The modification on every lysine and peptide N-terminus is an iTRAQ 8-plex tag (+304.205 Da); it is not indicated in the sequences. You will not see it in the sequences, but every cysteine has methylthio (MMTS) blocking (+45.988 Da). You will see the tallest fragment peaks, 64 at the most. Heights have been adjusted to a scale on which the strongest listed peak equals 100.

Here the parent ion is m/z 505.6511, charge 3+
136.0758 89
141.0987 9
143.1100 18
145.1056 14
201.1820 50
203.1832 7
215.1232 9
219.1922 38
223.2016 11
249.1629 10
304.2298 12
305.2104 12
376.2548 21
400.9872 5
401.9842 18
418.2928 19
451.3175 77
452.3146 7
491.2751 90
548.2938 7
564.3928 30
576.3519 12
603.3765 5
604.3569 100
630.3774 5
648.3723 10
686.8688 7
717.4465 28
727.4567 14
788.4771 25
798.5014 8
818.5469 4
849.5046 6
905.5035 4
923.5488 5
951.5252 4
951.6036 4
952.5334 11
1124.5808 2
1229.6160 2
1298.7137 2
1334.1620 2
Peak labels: 136.0758: imm. Y | 305.2104: tag ion | 376.2548: b1 | 451.3175: y1 | 491.2751: b2 | 564.3928: y2 | 604.3569: b3 | 717.4465: b4 | 727.4567: y3 | 788.4771: b5 | 798.5014: y4
Match: ADLIAYLK
Reliability: very high
Other contenders: -
Precursor mass error: -1.0 ppm | Matched intensity: 61% | Bond coverage: 7 of 7 | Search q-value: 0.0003 | From protein: Cytochrome c (CYCS, P99999) | Neutral mass: 1513.931 Da

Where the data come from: Sampled organism(s): Homo sapiens. Cell lysate proteins digested and fractionated (apparently cation exchange, CEX fractions); 85 min LC gradient on a TripleTOF 5600. Sample conditions: strain: Calu-3; material: cells. The protease here was trypsin. The mass spectrometer was TripleTOF 5600.